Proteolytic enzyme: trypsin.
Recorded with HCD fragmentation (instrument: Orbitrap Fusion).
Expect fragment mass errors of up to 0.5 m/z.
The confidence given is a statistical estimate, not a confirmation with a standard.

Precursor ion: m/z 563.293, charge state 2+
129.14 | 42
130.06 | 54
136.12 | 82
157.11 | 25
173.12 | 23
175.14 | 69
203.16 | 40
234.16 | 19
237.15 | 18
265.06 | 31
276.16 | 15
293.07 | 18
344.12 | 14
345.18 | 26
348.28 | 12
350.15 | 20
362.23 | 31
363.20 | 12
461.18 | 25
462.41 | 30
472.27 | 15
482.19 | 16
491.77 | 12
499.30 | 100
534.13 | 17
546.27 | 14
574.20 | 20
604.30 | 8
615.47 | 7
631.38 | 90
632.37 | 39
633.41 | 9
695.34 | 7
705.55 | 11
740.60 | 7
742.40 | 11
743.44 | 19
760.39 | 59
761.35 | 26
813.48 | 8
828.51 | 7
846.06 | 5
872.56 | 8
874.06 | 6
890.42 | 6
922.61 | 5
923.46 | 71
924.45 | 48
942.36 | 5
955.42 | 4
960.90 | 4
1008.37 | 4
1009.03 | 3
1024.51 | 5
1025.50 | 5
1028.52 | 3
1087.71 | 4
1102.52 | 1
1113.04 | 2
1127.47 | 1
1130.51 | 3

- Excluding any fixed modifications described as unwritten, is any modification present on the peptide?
  No modifications to list.

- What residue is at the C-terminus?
  K = lysine.

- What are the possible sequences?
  {"TTYEGLVQSK": "almost certain, 99%"}

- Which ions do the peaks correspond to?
  631.38,y6
136.12,immonium Y
923.46,y8
175.14,a2
760.39,y7
130.06,y1-NH3
924.45,y8 iso1
129.14,y1-H2O
203.16,b2
632.37,y6 iso1
362.23,y3
462.41,y8 2+
761.35,y7 iso1
345.18,y3-NH3
461.18,y4
743.44,y7-NH3
234.16,y2
534.13,b5-H2O
344.12,y3-H2O
348.28,b3-H2O
742.40,y7-H2O
1024.51,y9

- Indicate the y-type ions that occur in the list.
  y2, y3, y4, y6, y7, y8 and y9.

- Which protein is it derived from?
  Cation-dependent mannose-6-phosphate receptor (m6pr.L, Q32NU6), residues 81 to 90; it is shared, with other genes numbering 2.

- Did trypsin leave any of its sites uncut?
  Count: 0.